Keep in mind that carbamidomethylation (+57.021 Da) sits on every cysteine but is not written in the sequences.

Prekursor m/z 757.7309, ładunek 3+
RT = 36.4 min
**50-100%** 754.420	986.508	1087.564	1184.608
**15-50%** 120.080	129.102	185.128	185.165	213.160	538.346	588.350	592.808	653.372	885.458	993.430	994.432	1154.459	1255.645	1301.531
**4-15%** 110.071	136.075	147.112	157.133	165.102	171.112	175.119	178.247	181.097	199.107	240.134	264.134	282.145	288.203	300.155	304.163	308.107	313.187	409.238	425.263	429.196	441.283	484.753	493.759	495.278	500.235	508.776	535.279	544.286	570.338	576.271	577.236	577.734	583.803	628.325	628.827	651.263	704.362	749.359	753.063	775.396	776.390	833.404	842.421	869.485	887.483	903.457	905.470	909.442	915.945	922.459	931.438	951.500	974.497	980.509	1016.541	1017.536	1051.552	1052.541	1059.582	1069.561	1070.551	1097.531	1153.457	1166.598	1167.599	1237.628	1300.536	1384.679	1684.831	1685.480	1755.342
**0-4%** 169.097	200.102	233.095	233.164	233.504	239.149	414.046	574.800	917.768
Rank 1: IAQKFPTTEAPTTMTDIHLR [99%]
Chemical formula: C100H163N27O31S; Calculated monoisotopic mass: 2270.1729 Da; Share of listed intensity explained: 45%; Residues the ladder does not order: I1-A2, P6-T8, P11-T12
Fragment matches:
986.508 → y8
754.420 → y6
885.458 → y7
538.346 → y4
588.350 → b5
653.372 → y5
185.128 → b2
120.080 → Imm-F
1255.645 → y11
313.187 → b3
1167.599 → b11-17
500.235 → PTTEA internal
441.283 → b4
175.119 → y1
282.145 → PTT-18 internal
157.133 → a2
425.263 → y3
171.112 → PT-28 internal
1069.561 → b10-18
199.107 → PT internal
1016.541 → b9
1070.551 → b10-17
842.421 → y15(2+)
570.338 → b5-18
429.196 → PTTE internal
508.776 → b9(2+)
181.097 → PT-18 internal
628.827 → y11(2+) M+1
288.203 → y2
110.071 → Imm-H
544.286 → b10(2+)
628.325 → y11(2+)
1384.679 → y12
915.945 → y16(2+)
1237.628 → y11-18
300.155 → PTT internal
484.753 → y8-18(2+)
493.759 → y8(2+)
869.485 → b8-18
169.097 → AP internal
200.102 → AQ internal
233.095 → TM internal
Probable second peptide in the scan: VIFCCGETLEER/2 at m/z 756.84, with b2 213.160, y2 304.163, y7 833.404, y8 993.430, y9 1153.457, y10 1300.536

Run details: Sampled organism(s): Prevotella intermedia ATCC 25611 = DSM 20706. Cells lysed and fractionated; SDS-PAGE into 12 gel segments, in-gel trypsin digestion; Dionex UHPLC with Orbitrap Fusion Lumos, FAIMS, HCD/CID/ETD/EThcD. Conditions of this sample: strain: ATCC 25611. Proteins were digested with trypsin. Instrument of acquisition: Orbitrap Fusion Lumos.